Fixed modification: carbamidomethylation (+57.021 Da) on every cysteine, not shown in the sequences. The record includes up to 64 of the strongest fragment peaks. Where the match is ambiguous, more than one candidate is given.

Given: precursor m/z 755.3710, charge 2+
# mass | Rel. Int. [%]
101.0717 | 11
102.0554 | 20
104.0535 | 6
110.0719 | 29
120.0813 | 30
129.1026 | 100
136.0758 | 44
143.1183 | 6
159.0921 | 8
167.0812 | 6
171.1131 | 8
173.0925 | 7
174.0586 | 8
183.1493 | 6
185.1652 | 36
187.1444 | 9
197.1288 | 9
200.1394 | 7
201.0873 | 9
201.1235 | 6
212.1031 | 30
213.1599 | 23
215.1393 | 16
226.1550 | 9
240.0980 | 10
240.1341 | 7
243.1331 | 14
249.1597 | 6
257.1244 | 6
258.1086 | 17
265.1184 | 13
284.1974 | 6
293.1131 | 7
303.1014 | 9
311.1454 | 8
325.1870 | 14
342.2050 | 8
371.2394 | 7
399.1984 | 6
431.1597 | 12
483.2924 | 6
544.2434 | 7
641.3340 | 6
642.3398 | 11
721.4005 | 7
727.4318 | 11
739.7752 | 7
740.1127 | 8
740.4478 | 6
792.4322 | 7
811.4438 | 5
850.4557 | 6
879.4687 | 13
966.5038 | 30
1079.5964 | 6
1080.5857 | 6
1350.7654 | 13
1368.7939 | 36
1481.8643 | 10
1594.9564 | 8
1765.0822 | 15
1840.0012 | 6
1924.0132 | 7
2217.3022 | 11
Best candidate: (+42.01)-MEQLSSANTRFAL
Confidence: 0.99
Alternative assignments: none in contention
Mods: acetylation on the N-terminus
Error: -1.2 ppm
Matched intensity: 19%
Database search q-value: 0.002
Neutral mass: 1508.727 Da
Order taken from the database: N8-L13
Peak assignments: imm Q (101.0717), imm E (102.0554), imm M (104.0535), imm F (120.0813), b1 (174.0586), b2 (303.1014), b3 (431.1597), b4 (544.2434), y6 (721.4005), y7 (792.4322), y8 (879.4687), y9 (966.5038)

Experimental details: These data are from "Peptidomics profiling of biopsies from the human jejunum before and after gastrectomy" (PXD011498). In terms of species, the sample is from Homo sapiens. The study asks whether the peptide hormone content of the human jejunum changes after total gastrectomy, which could explain the raised plasma GLP-1 and PYY seen after surgery. Jejunal biopsies taken at surgery were compared with endoscopic biopsies from the same site after surgery, using intact-peptide LC-MS/MS. Sample details: material: jejunum biopsy tissue; extract: peptides, guanidine HCl homogenate, acetonitrile precipitation, HLB solid phase extraction, reduced and alkylated. These are peptides measured without any protease digest. The data come from Q Exactive.